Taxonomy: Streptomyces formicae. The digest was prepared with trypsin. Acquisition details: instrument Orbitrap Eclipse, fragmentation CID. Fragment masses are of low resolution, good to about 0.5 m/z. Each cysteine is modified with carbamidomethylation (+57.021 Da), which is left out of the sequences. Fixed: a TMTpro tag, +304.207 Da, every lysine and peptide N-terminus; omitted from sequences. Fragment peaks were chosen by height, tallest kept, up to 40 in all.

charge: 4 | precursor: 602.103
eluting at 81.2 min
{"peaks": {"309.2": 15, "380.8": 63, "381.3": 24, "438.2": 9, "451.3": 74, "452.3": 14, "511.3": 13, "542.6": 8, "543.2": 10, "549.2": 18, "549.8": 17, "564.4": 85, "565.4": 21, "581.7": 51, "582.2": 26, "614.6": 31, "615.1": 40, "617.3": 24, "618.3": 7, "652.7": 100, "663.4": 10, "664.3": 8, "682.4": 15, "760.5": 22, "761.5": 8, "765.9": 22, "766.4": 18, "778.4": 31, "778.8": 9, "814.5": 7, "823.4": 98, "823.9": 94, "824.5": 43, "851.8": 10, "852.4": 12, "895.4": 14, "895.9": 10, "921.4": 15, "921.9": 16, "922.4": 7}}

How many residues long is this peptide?
Length: 12 residues.

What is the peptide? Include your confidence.
LYTWDDKDPVLK
Confidence in the match: 99%

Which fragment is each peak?
m/z 380.8: y4²⁺
m/z 451.3: y1
m/z 452.3: y1+i
m/z 549.8: b6²⁺
m/z 564.4: y2
m/z 565.4: y2+i
m/z 663.4: y3
m/z 682.4: b3
m/z 760.5: y4
m/z 761.5: y4+i
m/z 765.9: b7²⁺
m/z 814.5: b8-H2O²⁺
m/z 823.4: b8²⁺
m/z 921.9: b10²⁺